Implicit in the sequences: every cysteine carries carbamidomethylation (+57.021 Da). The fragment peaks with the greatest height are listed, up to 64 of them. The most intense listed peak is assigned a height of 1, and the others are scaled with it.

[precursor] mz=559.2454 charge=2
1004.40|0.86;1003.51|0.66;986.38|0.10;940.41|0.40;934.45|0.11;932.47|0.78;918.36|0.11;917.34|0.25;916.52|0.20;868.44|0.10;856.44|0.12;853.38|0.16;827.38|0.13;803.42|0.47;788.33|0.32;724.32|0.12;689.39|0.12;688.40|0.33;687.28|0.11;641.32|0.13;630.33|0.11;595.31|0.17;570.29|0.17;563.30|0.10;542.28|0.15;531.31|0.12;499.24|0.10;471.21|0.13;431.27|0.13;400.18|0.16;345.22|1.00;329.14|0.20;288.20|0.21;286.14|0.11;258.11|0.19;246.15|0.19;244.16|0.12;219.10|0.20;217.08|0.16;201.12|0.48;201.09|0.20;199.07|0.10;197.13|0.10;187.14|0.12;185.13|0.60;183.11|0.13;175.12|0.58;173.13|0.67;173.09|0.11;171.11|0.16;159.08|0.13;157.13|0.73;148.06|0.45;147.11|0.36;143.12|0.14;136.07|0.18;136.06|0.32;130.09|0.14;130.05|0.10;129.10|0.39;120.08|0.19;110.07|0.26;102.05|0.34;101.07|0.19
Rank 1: ISETM(+15.99)DFMK, uncertain or ISETMDFM(+15.99)K, uncertain
Observed mass: 1116.476 Da
Peak labels for the first candidate:
1004.40|0.86 [y8];1003.51|0.66 [?];986.38|0.10 [y8-H2O];940.41|0.40 [y8-CH4SO];934.45|0.11 [?];932.47|0.78 [?];918.36|0.11 [?];917.34|0.25 [?];916.52|0.20 [?];868.44|0.10 [?];856.44|0.12 [?];853.38|0.16 [?];827.38|0.13 [?];803.42|0.47 [?];788.33|0.32 [y6];724.32|0.12 [?];689.39|0.12 [?];688.40|0.33 [?];687.28|0.11 [y5];641.32|0.13 [?];630.33|0.11 [?];595.31|0.17 [?];570.29|0.17 [?];563.30|0.10 [?];542.28|0.15 [?];531.31|0.12 [?];499.24|0.10 [?];471.21|0.13 [?];431.27|0.13 [?];400.18|0.16 [?];345.22|1.00 [?];329.14|0.20 [?];288.20|0.21 [?];286.14|0.11 [?];258.11|0.19 [?];246.15|0.19 [?];244.16|0.12 [?];219.10|0.20 [?];217.08|0.16 [?];201.12|0.48 [b2];201.09|0.20 [?];199.07|0.10 [?];197.13|0.10 [?];187.14|0.12 [?];185.13|0.60 [?];183.11|0.13 [b2-H2O];175.12|0.58 [?];173.13|0.67 [a2];173.09|0.11 [?];171.11|0.16 [?];159.08|0.13 [?];157.13|0.73 [?];148.06|0.45 [?];147.11|0.36 [y1];143.12|0.14 [?];136.07|0.18 [?];136.06|0.32 [?];130.09|0.14 [y1-NH3];130.05|0.10 [?];129.10|0.39 [y1-H2O];120.08|0.19 [imm. F];110.07|0.26 [?];102.05|0.34 [imm. E];101.07|0.19 [?]

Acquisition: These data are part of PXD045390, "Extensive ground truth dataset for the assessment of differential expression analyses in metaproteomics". The digesting enzyme was trypsin. The mass spectrometer used was Orbitrap Exploris 480, with HCD as the fragmentation method.